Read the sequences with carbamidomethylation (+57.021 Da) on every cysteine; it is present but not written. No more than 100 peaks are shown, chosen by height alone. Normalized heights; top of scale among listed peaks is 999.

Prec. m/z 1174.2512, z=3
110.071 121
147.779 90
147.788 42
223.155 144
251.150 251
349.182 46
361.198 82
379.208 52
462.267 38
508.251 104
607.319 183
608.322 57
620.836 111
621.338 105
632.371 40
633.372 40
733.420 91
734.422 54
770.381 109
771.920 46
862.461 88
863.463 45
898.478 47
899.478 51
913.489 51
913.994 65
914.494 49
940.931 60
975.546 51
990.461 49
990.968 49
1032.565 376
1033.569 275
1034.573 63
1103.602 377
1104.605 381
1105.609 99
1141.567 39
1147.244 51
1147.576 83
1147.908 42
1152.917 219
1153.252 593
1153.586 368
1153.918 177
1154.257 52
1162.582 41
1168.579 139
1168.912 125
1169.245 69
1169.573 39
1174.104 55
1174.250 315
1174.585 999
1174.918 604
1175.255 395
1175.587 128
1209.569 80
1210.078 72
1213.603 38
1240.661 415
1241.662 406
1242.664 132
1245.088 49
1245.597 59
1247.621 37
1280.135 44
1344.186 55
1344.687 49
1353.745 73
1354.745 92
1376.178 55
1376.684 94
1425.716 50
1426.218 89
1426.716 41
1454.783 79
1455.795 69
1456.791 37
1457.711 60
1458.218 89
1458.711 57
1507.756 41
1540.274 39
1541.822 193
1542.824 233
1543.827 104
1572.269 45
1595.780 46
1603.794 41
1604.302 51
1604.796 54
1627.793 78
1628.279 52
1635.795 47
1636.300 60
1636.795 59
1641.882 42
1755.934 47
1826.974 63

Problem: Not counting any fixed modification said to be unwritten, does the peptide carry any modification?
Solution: Yes, it is modified: oxidation on M9 and deamidation on N15.

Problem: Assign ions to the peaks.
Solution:
y3 +SSR	349.182
y4 +I	462.267
y6 +GI	632.371
y7 +T	733.420
y8 +E	862.461
y9 +L	975.546
y10 +G	1032.565
y11 +A	1103.602
y12 +H	1240.661
y12^2+	620.836
y13 +I	1353.745
y14 +T	1454.783
y15 +S	1541.822
y17 +N[Deamidated]V	1755.934
y18 +A	1826.974
y18^2+	913.994
y23^2+	1247.621
y25^2+ +KE	1376.178
y26^2+ +Y	1457.711
y29^2+ +QEV	1635.795
b2 +HL	251.150
b3 +Q	379.208
b4 +E	508.251
b5 +V	607.319
b6 +Y	770.381
b7 +K	898.478
b15^2+	940.931
b16^2+ +V	990.461
b20^2+	1209.569
b21^2+ +A	1245.088
y25-CH4SO^2+	1344.186
y26-CH4SO^2+	1425.716
y29-CH4SO^2+	1603.794
b3-H2O	361.198
a2	223.155
p-CH4SO^3+	1152.917
p-NH3^3+	1168.579
p^3+	1174.250
imm H	110.071
b5 13C	608.322
y12^2+ 13C	621.338
y7 13C	734.422
y8 13C	863.463
b7 13C	899.478
y18^2+ 13C	914.494
b16^2+ 13C	990.968
y10 13C	1033.569
y10 13C2	1034.573
y11 13C	1104.605
y11 13C2	1105.609
p-CH4SO^3+ 13C	1153.252
p-CH4SO^3+ 13C2	1153.586
p-CH4SO^3+ 13C3	1153.918
p-NH3^3+ 13C	1168.912
p-NH3^3+ 13C2	1169.245
p-NH3^3+ 13C3	1169.573
p^3+ 13C	1174.585
p^3+ 13C2	1174.918
p^3+ 13C3	1175.255
b20^2+ 13C	1210.078
y12 13C	1241.662
y12 13C2	1242.664
b21^2+ 13C	1245.597
y25-CH4SO^2+ 13C	1344.687
y13 13C	1354.745
y25^2+ 13C	1376.684
y26-CH4SO^2+ 13C	1426.218
y26-CH4SO^2+ 13C2	1426.716
y14 13C	1455.795
y14 13C2	1456.791
y26^2+ 13C	1458.218
y26^2+ 13C2	1458.711
y15 13C	1542.824
y15 13C2	1543.827
y29-CH4SO^2+ 13C	1604.302
y29-CH4SO^2+ 13C2	1604.796
y29^2+ 13C	1636.300
y29^2+ 13C2	1636.795

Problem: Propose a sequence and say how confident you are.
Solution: {"HLQEVYKEM[Oxidation]YLEDAN[Deamidated]VSTIHAGLETGIISSR": "99%"}

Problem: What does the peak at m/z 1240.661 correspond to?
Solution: The identity of the m/z 1240.661 peak is y12: the last 12 residues (HAGLETGIISSR), charge 1+.

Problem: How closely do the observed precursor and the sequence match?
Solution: Error in ppm: +3.6 (calculated m/z 1174.2470).